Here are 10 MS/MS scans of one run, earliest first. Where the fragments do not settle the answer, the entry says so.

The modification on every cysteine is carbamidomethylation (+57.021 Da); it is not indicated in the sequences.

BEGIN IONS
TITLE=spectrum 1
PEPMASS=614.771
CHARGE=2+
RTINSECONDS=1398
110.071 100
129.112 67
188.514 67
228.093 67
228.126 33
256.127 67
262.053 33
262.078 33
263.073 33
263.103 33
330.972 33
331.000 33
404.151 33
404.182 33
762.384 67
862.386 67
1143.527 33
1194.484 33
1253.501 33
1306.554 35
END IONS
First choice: no confident match

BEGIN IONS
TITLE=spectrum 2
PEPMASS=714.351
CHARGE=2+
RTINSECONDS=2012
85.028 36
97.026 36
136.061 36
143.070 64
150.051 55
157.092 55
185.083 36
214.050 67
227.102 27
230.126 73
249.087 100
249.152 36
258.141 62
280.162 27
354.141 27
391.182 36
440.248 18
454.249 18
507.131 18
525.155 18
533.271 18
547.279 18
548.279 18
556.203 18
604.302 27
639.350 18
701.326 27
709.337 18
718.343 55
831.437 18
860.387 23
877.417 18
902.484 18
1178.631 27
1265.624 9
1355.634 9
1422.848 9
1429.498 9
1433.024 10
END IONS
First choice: TM(+15.99)LYAINGGVDEK as its M+1 isotope (prob. 0.90)
Identified fragments: 391.182 is y3+, 547.279 is y5+, 604.302 is y6+, 718.343 is y7+, 831.437 is y8+, 902.484 is y9+, 533.271 is y10++, 1178.631 is y11+, 249.087 is b2+, 709.337 is b6+, 258.141 is y2-H2O+, 701.326 is y7-NH3+, 548.279 is y5+ iso1

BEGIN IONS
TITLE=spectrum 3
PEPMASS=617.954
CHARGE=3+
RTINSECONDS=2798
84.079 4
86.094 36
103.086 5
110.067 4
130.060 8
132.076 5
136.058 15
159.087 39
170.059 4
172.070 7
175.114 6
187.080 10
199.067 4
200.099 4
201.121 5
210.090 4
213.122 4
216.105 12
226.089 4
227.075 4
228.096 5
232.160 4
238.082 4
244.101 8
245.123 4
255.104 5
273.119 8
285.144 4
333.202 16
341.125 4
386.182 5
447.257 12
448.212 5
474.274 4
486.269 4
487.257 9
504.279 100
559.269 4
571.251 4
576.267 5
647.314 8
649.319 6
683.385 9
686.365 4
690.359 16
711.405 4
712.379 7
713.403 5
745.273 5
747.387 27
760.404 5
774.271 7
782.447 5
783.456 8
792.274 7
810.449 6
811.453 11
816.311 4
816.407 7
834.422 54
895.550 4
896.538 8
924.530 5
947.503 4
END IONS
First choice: unassigned

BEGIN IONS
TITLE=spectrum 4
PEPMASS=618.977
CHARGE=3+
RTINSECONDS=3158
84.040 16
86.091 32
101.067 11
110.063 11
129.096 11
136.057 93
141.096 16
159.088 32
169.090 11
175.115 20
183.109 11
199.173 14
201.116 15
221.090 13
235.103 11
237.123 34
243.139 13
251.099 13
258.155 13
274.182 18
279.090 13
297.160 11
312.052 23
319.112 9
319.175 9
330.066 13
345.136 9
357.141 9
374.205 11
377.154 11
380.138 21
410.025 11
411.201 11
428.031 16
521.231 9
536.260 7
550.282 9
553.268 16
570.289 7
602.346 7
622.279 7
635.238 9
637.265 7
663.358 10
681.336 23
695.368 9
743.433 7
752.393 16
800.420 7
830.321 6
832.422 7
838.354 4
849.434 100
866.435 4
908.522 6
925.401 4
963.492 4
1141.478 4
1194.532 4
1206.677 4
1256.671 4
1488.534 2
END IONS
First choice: TYDLEVWVPAQNTYR (prob. 0.95)
Identified fragments: 175.115 is y1+, 553.268 is y4+, 681.336 is y5+, 752.393 is y6+, 849.434 is y7+, 380.138 is b3+, 622.279 is b5+, 536.260 is y4-NH3+, 832.422 is y7-NH3+, 237.123 is a2+, 297.160 is internal-PAQ, 411.201 is internal-PAQN, 521.231 is internal-YDLE

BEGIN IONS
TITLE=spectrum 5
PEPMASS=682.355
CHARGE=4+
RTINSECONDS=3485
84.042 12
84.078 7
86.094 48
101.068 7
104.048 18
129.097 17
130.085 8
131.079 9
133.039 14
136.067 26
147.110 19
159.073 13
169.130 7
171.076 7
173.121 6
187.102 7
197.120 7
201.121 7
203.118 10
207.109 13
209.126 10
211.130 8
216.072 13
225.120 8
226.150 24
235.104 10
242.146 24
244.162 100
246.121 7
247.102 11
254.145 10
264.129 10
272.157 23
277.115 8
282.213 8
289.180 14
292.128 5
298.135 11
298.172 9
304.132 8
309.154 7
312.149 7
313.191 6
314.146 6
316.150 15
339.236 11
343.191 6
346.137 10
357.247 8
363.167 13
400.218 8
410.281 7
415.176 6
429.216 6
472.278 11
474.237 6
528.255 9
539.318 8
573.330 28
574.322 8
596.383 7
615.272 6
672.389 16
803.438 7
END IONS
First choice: unassigned

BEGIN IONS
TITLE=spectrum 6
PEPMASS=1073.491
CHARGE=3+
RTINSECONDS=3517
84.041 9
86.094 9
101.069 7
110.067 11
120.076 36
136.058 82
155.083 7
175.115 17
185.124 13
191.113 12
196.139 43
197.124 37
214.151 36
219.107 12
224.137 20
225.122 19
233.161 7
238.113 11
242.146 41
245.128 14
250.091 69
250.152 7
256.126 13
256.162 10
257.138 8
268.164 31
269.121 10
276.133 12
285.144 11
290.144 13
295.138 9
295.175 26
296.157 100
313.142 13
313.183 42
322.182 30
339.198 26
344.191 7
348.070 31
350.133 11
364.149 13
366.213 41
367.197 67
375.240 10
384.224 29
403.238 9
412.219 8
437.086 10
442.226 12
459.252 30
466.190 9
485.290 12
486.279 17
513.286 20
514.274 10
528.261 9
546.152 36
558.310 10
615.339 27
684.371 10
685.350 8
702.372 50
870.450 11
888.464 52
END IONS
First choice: not identified

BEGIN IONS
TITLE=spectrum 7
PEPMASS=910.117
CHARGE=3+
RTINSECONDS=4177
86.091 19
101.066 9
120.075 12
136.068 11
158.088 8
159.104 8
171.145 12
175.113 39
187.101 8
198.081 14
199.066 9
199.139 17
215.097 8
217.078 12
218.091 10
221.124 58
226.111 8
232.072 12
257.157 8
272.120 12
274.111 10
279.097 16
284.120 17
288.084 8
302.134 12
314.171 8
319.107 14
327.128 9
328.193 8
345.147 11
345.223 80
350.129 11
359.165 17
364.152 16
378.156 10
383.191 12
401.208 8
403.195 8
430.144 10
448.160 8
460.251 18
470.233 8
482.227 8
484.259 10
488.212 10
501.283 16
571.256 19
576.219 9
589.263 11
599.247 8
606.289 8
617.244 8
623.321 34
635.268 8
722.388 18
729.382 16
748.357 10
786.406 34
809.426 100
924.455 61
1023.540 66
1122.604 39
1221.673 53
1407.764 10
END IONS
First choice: no peptide assigned

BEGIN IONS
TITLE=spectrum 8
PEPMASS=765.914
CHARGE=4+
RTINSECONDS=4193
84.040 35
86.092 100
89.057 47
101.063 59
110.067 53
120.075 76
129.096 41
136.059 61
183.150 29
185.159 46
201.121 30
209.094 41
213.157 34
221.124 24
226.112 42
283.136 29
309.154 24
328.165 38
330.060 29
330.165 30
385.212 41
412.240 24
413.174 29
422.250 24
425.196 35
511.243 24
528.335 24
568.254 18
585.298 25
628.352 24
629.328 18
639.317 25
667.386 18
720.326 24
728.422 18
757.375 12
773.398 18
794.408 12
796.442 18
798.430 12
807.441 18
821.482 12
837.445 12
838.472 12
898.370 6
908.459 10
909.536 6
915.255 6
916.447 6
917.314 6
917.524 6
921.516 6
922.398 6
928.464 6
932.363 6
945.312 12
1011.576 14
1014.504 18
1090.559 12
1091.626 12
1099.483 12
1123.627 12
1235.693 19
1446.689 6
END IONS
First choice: unassigned

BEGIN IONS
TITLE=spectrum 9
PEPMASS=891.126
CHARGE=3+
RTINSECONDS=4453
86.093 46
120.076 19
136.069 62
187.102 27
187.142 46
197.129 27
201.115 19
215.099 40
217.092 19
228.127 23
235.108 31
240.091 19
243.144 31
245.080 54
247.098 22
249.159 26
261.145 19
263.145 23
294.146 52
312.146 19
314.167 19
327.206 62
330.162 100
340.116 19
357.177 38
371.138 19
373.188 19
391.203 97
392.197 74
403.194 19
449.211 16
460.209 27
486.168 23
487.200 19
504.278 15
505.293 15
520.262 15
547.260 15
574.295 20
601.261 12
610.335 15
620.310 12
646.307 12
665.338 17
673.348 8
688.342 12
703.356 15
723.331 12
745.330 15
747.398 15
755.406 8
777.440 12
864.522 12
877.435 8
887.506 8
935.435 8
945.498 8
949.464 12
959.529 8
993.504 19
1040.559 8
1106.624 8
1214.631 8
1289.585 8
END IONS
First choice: unassigned

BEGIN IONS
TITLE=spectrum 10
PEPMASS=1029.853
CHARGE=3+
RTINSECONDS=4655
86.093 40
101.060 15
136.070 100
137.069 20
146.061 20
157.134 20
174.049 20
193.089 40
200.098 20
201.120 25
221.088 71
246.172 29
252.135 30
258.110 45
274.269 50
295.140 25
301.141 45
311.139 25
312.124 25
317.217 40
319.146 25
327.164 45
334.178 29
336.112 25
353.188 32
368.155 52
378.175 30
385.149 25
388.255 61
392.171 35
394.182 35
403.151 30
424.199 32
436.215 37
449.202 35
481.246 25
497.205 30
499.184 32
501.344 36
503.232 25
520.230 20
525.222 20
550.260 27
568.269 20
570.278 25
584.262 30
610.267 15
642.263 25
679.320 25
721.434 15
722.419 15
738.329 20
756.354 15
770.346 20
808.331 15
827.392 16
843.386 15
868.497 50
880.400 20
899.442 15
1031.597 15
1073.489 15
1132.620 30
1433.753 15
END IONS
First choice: not identified
A peptide near this m/z would explain some peaks: YGYDISGPATTAQEAIQWTYFGYLAAVK, 3+, precursor 1028.85. Ions: 221.088 is b2+, 317.217 is y3+, 388.255 is y4+, 499.184 is b4+, 501.344 is y5+, 721.434 is y7+, 868.497 is y8+

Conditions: Phosphoproteomic-style LC-MS/MS runs of what is probably Klebsiella pneumoniae, with peptides enriched by hydroxy acid-modified metal oxide chromatography (HAMMOC). Runs include enriched samples, a precipitate fraction and a magA-labelled sample set, each in duplicate. Digestion enzyme: trypsin.